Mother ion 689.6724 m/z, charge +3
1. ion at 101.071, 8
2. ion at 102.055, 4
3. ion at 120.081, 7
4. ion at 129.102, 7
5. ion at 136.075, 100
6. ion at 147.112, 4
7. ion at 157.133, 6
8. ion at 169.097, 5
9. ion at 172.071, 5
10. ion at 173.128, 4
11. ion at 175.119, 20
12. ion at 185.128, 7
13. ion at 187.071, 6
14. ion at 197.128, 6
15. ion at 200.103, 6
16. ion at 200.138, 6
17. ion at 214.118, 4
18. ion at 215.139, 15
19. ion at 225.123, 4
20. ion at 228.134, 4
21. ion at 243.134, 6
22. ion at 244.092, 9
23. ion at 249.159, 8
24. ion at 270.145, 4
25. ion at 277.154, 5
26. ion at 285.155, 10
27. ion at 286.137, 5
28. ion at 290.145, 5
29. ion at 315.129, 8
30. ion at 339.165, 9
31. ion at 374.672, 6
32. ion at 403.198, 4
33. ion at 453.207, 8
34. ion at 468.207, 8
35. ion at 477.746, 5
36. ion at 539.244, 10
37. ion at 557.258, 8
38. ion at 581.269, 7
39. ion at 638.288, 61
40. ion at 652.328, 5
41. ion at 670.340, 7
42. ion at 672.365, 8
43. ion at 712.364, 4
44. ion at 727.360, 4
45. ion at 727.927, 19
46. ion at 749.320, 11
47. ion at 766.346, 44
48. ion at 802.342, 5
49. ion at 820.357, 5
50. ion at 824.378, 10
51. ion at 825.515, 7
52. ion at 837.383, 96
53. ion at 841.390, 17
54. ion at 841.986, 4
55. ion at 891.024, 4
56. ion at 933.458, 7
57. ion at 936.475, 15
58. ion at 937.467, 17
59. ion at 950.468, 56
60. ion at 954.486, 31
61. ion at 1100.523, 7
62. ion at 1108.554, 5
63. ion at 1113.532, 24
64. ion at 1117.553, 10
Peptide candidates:
1. ELNEALGNLYIAQGQYDR | 99%
Modified residues: none
Formula: C90H139N25O31
Calculated monoisotopic mass: 2066.0069 Da
Explained intensity: 83%
Cleavages seen: 13 of 17
Residues the ladder does not order: E1-L2, N3-A5, N8-L9
Peak assignments:
  101.071 immonium Q
  102.055 a1
  136.075 immonium Y
  157.133 int(AL-CO)
  172.071 int(GN)
  175.119 y1
  185.128 int(AL)
  200.103 int(AQ)
  200.138 int(LN-CO)
  215.139 a2
  225.123 b2-H2O
  228.134 int(LN)
  243.134 b2
  244.092 int(NE)
  249.159 int(LY-CO)
  277.154 int(LY)
  285.155 int(LGN)
  290.145 y2
  315.129 int(NEA)
  339.165 b3-H2O
  374.672 y6-H2O^2
  453.207 y3
  468.207 b4-H2O
  539.244 b5-H2O
  557.258 b5
  581.269 y4
  638.288 y5
  652.328 b6-H2O
  670.340 b6
  727.360 b7
  749.320 y6-NH3
  766.346 y6
  820.357 y7-NH3
  824.378 b8-NH3
  837.383 y7
  936.475 b9-H2O
  937.467 b9-NH3
  950.468 y8
  954.486 b9
  1100.523 b10-NH3
  1113.532 y9
  1117.553 b10

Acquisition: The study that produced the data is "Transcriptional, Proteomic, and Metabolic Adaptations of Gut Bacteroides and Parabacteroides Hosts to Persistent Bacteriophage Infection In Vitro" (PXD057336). Protease for the digest: trypsin. The fragmentation method was HCD, and the measurements were made on Orbitrap Exploris 480.